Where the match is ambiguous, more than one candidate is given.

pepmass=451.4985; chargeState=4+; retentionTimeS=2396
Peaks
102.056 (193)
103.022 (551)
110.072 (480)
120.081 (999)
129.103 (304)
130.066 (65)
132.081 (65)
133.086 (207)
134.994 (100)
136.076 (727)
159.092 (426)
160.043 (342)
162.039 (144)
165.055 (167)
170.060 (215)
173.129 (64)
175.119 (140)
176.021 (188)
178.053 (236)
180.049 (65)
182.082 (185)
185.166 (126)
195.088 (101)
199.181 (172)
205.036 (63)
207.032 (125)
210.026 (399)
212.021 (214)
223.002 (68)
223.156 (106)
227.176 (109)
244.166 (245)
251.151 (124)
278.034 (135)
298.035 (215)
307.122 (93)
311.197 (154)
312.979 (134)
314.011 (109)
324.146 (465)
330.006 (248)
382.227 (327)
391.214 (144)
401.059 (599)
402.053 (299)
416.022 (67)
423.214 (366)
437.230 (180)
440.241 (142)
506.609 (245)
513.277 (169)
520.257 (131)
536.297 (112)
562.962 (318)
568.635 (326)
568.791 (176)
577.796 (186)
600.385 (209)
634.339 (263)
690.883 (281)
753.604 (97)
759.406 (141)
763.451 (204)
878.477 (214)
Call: VWHILEFDYSRLPK
ID confidence: 99%
Alternatives: n/a
Mods: none; Calculated mass: 1801.9515 Da; Share of listed intensity explained: 54%; Bond coverage: 10 of 13; Protein: Supervillin (SVIL, O95425); Measured neutral mass: 1801.965 Da; Order not fixed by the main ion series: S10-L12, P13-K14
Labelled peaks:
102.056,imm. E
110.072,imm. H
120.081,imm. F
129.103,y(1)-H2O
136.076,imm. Y
159.092,imm. W
199.181,IL-CO internal
223.156,HI-CO internal
227.176,IL internal
244.166,y(2)
251.151,HI internal
324.146,WH internal
382.227,y(6)(2+)
423.214,b(3)
437.230,WHI internal
506.609,y(12)(3+)
513.277,y(8)(2+)
536.297,b(4)
568.635,y(13)(3+)
568.791,y(9)-H2O(2+)
577.796,y(9)(2+)
600.385,y(5)
634.339,y(10)(2+)
690.883,y(11)(2+)
759.406,y(12)(2+)
763.451,y(6)
878.477,y(7)

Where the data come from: Origin (species): Homo sapiens. Experimental condition: strain: HUVEC; material: endothelial cell lysate immunoprecipitate; treatment: VEGF; time: 60 min; method: nanoLC-MS/MS Q Exactive, label-free DDA. The data were collected using HCD fragmentation.